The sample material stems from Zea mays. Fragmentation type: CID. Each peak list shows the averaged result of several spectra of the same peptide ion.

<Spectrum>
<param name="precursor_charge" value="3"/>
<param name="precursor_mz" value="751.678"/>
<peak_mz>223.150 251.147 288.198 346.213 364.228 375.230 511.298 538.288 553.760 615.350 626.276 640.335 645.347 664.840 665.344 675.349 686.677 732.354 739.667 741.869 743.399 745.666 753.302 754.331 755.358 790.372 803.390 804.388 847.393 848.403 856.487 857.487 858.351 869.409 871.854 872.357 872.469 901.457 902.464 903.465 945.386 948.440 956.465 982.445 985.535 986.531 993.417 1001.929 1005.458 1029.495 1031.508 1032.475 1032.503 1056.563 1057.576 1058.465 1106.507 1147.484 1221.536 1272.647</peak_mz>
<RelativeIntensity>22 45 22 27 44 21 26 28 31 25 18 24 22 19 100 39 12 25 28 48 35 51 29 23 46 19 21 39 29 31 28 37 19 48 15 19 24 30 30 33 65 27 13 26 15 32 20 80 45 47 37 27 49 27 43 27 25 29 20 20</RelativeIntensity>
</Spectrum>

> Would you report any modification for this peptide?
No, nothing to report.

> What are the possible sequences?
HLIFEDNYDTGTGDHYSLR 99%

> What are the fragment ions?
| m/z | ion |
|---|---|
| 223.150 | a2 |
| 251.147 | b2 |
| 288.198 | y2 |
| 346.213 | b3-18 |
| 364.228 | b3 |
| 375.230 | y3 |
| 511.298 | b4 |
| 538.288 | y4 |
| 553.760 | y10^2 |
| 640.335 | b5 |
| 675.349 | y5 |
| 745.666 | precursor-18^3 |
| 755.358 | b6 |
| 790.372 | y6 |
| 847.393 | y7 |
| 848.403 | y7 M+1 |
| 858.351 | b15^2 |
| 869.409 | b7 |
| 871.854 | y15^2 |
| 872.357 | y15^2 M+1 |
| 945.386 | y16^2 |
| 948.440 | y8 |
| 993.417 | y17-17^2 |
| 1001.929 | y17^2 |
| 1005.458 | y9 |
| 1032.475 | b8 |
| 1058.465 | y18^2 |
| 1106.507 | y10 |
| 1147.484 | b9 |
| 1221.536 | y11 |

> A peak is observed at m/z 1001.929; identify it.
Peak at m/z 1001.929, assigned y17^2: the last 17 residues (IFEDNYDTGTGDHYSLR), charge 2+.